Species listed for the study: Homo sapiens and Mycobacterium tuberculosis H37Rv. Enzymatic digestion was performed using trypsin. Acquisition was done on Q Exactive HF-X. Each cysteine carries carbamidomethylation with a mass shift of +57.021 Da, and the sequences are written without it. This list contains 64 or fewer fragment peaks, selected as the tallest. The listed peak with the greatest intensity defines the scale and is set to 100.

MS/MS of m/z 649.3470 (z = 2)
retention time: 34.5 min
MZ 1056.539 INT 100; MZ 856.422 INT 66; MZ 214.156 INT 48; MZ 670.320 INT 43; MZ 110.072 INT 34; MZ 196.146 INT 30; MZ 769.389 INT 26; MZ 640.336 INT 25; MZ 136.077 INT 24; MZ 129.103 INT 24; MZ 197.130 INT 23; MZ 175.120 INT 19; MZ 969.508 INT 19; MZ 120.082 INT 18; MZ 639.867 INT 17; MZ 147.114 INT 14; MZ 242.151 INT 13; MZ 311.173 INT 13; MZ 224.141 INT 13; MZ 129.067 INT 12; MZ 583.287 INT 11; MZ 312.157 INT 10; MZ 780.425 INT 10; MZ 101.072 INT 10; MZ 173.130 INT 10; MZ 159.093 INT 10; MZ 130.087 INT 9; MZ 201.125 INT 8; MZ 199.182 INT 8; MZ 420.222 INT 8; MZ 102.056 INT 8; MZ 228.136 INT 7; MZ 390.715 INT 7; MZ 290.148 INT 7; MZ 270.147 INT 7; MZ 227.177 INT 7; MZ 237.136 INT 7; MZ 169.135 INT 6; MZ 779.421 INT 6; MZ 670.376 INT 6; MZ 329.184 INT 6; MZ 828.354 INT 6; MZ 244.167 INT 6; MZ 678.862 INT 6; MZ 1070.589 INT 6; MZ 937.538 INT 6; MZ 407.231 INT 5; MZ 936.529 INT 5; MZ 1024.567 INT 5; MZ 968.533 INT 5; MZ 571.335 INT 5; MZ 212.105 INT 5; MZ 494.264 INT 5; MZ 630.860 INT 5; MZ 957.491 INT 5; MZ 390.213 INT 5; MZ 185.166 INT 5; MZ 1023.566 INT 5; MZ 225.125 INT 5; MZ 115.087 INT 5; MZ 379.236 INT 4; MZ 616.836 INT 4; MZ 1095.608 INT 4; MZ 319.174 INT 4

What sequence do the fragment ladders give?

For the precursor at m/z 649.3470 in charge state 2+, the neutral mass is 1296.679 Da.

y ladder, starting at 19.018 for water plus a proton, read from the C-terminus:
y1 175.120: +156.102 = R
y3 319.174: +144.054 = maybe G + S; order not shown
y4 420.222: +101.048 = T
y5 583.287: +163.065 = Y
y6 670.320: +87.033 = S
y7 769.389: +99.069 = V
y8 856.422: +87.033 = S
y9 969.508: +113.086 = L/I
y10 1056.539: +87.031 = S
Subtract the last y ion from the whole peptide (MH+): 241.15 = maybe L/I + Q; order not shown

The b series is read from the N-terminus and starts from a proton (1.007):
b2 242.151: +241.144 = maybe L/I + Q; order not shown
b3 329.184: +87.033 = S

The steps fix [241.144 Da]SLSVSYT[144.054 Da]R, where a mass stands for residues that they leave open. Any L could be I.

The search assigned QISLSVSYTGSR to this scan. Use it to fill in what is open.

241.144 Da is QI, whose residues add up to 241.143.
144.054 Da is GS, whose residues add up to 144.053.
Peptide mass: 1296.667 Da (calculated).

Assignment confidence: probable, 90%
Ions assigned: 175.120 = y1; 319.174 = y3; 420.222 = y4; 583.287 = y5; 670.320 = y6; 769.389 = y7; 856.422 = y8; 969.508 = y9; 1056.539 = y10; 242.151 = b2; 329.184 = b3; 224.141 = b2-H2O; 225.125 = b2-NH3; 311.173 = b3-H2O; 312.157 = b3-NH3; 101.072 = a1; 214.156 = a2; 640.336 = precursor-H2O 2+; 173.130 = IS-CO internal; 201.125 = IS internal; 136.077 = imm. Y